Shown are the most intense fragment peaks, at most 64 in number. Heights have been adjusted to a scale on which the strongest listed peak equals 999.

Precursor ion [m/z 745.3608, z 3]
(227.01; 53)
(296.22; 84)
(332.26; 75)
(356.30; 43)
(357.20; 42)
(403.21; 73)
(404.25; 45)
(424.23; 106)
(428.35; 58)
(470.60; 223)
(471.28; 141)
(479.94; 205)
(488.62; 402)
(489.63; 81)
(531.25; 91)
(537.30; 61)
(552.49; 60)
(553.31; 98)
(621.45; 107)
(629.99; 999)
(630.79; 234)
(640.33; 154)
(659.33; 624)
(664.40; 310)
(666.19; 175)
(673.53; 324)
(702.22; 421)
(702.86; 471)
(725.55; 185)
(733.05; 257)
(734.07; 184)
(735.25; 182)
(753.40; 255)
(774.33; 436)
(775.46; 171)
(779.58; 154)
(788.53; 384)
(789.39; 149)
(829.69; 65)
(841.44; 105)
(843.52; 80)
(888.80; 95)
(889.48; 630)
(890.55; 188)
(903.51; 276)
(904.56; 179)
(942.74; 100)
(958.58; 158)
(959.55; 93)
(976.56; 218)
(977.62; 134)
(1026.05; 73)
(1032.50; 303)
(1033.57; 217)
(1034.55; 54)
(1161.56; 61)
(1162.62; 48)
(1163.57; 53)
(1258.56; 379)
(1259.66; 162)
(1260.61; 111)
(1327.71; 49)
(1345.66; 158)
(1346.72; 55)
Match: ER(+10)QESLK(+8)SPEEEDQQAFR(+10) - 98%
Error: +0.0 ppm | Bond coverage: 15 of 17 | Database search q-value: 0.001 | Protein: Nestin (Nes, Q6P5H2)
Ion assignments:
(227.01; 53) unassigned
(296.22; 84) b_2
(332.26; 75) y_2
(356.30; 43) unassigned
(357.20; 42) unassigned
(403.21; 73) y_3
(404.25; 45) unassigned
(424.23; 106) b_3
(428.35; 58) unassigned
(470.60; 223) unassigned
(471.28; 141) unassigned
(479.94; 205) unassigned
(488.62; 402) b_8++ or y_12-H2O+++
(489.63; 81) unassigned
(531.25; 91) y_4
(537.30; 61) b_9++
(552.49; 60) unassigned
(553.31; 98) b_4
(621.45; 107) unassigned
(629.99; 999) y_10++
(630.79; 234) unassigned
(640.33; 154) b_5
(659.33; 624) y_5
(664.40; 310) y_11-H2O++
(666.19; 175) b_11++
(673.53; 324) y_11++
(702.22; 421) unassigned
(702.86; 471) unassigned
(725.55; 185) unassigned
(733.05; 257) unassigned
(734.07; 184) unassigned
(735.25; 182) unassigned
(753.40; 255) b_6
(774.33; 436) y_6
(775.46; 171) y_6 13C
(779.58; 154) b_13-H2O++
(788.53; 384) b_13++
(789.39; 149) unassigned
(829.69; 65) unassigned
(841.44; 105) y_14++
(843.52; 80) b_14-H2O++
(888.80; 95) unassigned
(889.48; 630) b_7
(890.55; 188) b_7 13C
(903.51; 276) y_7
(904.56; 179) y_7 13C
(942.74; 100) unassigned
(958.58; 158) b_8-H2O
(959.55; 93) unassigned
(976.56; 218) b_8
(977.62; 134) b_8 13C
(1026.05; 73) unassigned
(1032.50; 303) y_8
(1033.57; 217) y_8 13C
(1034.55; 54) unassigned
(1161.56; 61) y_9
(1162.62; 48) y_9 13C
(1163.57; 53) unassigned
(1258.56; 379) y_10
(1259.66; 162) y_10 13C
(1260.61; 111) unassigned
(1327.71; 49) unassigned
(1345.66; 158) y_11
(1346.72; 55) y_11 13C

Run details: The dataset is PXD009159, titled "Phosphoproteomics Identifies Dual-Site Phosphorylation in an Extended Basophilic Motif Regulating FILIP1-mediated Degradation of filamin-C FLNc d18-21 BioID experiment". Sample: Mus musculus. Sample conditions: strain: C2; material: myotubes; treatment: electrical pulse stimulation 4 h; time: differentiation day 4; extract: streptavidin pull-down of biotinylated proteins; mixed conditions: BirA* control, BirA*-FLNc d18-21 with biotin, BirA*-FLNc d18-21 without biotin. Protease for the digest: trypsin. The spectra were recorded on LTQ Orbitrap Elite. Fragment m/z values are accurate only to about 0.5.